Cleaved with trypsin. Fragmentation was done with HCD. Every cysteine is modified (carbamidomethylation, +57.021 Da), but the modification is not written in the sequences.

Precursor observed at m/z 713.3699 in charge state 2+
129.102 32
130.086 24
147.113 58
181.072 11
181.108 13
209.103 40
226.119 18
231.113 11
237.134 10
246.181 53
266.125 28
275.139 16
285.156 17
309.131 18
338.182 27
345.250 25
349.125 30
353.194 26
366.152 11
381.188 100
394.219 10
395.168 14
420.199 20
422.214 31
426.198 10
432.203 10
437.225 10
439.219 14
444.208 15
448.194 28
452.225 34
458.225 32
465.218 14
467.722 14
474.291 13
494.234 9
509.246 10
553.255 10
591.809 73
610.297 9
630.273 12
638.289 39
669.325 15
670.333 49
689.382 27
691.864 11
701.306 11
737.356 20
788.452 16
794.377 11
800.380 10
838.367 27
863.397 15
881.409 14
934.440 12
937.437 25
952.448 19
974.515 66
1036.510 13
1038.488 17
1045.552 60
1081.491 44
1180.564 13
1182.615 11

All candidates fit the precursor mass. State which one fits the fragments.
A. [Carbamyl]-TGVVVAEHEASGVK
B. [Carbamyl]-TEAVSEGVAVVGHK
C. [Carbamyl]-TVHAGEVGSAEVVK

Candidate C, [Carbamyl]-TVHAGEVGSAEVVK. Matched b and y ions per candidate: 4 for A, 2 for B and 20 for C.

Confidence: secure, 99%
Fragment assignments: [(147.113, "y1"), (246.181, "y2"), (345.250, "y3"), (474.291, "y4"), (689.382, "y7"), (788.452, "y8"), (974.515, "y10"), (1045.552, "y11"), (1182.615, "y12"), (591.809, "y12++"), (381.188, "b3"), (452.225, "b4"), (509.246, "b5"), (638.289, "b6"), (737.356, "b7"), (794.377, "b8"), (881.409, "b9"), (952.448, "b10"), (1081.491, "b11"), (1180.564, "b12"), (129.102, "y1-H2O"), (130.086, "y1-NH3"), (226.119, "b2-H2O"), (863.397, "b9-H2O"), (432.203, "b9-H2O++"), (934.440, "b10-H2O"), (467.722, "b10-H2O++"), (353.194, "a3"), (610.297, "a6"), (181.108, "int(HA-CO)"), (209.103, "int(HA)"), (237.134, "int(VH)"), (266.125, "int(HAG)"), (395.168, "int(HAGE)")]